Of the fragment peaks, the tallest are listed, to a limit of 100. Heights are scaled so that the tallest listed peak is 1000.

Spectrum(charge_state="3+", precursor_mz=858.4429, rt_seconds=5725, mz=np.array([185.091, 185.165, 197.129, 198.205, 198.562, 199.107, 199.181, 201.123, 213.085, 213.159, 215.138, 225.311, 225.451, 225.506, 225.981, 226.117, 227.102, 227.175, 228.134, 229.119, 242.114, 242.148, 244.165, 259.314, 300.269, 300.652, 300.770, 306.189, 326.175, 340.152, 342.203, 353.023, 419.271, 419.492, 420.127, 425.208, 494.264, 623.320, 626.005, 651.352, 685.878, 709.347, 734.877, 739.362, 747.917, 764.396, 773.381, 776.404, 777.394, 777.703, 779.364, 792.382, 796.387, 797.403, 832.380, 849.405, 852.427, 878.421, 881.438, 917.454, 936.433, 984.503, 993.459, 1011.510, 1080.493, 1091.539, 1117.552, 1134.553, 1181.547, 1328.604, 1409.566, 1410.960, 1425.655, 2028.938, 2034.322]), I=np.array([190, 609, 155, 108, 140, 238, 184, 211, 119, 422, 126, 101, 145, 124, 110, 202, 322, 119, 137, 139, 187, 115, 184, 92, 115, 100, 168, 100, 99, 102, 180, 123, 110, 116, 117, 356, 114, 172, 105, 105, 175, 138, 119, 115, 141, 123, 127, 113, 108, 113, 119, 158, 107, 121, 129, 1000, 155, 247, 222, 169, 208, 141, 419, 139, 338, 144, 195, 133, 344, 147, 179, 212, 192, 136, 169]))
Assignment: IVESLSLLKDFFTSGSPEETAFR, fairly high, 90%
Modifications: none
Molecular formula: C117H181N27O38
Share of listed intensity explained: 37%
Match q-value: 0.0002
Protein: Dynamin-like GTPase OPA1, mitochondrial (OPA1, O60313)
Position in protein: 172-194
Species: Homo sapiens
Order taken from the database: I1-V2, S4-F11, P17-E18, T20-R23
Annotation: {"185.165": "a2", "213.159": "b2", "242.114": "int. GSP", "342.203": "b3", "425.208": "y7++", "494.264": "y4", "623.320": "y5", "832.380": "y7-NH3", "849.405": "y7", "852.427": "prec-H2O+++", "936.433": "y8", "993.459": "y9", "1080.493": "y10", "1117.552": "b21-H2O++", "1181.547": "y11", "1328.604": "y12"}

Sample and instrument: Derived from Homo sapiens. Sample conditions: strain: HEK293; material: cell lysate; extract: GFP-Trap affinity pull-down. Peptides were produced with trypsin as the protease. Recorded with HCD fragmentation (instrument: Q Exactive HF-X).